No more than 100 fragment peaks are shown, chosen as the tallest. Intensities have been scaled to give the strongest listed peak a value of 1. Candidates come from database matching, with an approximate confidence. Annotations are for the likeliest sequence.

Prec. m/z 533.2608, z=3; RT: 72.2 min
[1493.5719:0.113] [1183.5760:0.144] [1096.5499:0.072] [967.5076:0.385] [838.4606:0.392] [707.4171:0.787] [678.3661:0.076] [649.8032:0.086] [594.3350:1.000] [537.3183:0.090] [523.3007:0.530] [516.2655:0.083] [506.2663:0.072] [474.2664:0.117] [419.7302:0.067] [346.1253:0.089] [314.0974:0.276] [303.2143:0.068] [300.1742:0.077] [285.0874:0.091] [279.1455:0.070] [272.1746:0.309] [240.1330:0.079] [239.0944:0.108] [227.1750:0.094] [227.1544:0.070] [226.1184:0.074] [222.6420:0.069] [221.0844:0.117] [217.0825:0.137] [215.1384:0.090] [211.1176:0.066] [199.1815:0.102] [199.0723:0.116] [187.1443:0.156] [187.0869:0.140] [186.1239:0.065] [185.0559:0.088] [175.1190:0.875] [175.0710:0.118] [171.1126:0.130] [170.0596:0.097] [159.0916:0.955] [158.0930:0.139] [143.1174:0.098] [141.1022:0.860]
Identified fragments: 175.12 (y1+), 303.21 (y2+), 523.30 (y4+), 594.34 (y5+), 707.42 (y6+), 838.46 (y7+), 419.73 (y7++), 967.51 (y8+), 1096.55 (y9+), 1183.58 (y10+), 649.80 (y11++), 300.17 (b2+), 158.09 (y1-NH3+), 506.27 (y4-NH3+), 272.17 (a2+), 199.07 (int SE-H2O), 217.08 (int SE), 346.13 (int SEE), 159.09 (Imm-W)
Sequence: IWDSEEMLAGYKR 99%
Modified residues: none
Molecular formula: C71H108N18O22S
Theoretical neutral mass: 1596.7606 Da
Precursor error: -0.0 ppm
Share of listed intensity explained: 64%
Backbone bonds with an ion: 10 of 12
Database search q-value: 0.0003
Observed mass: 1596.761 Da
Residues whose order the peaks leave open: I1-W2, G10-Y11

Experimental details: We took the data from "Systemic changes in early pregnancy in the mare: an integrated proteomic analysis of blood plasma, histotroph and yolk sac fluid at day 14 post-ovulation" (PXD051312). This one is from Equus caballus. Cleavage enzyme: trypsin. Which fragmentation method? HCD.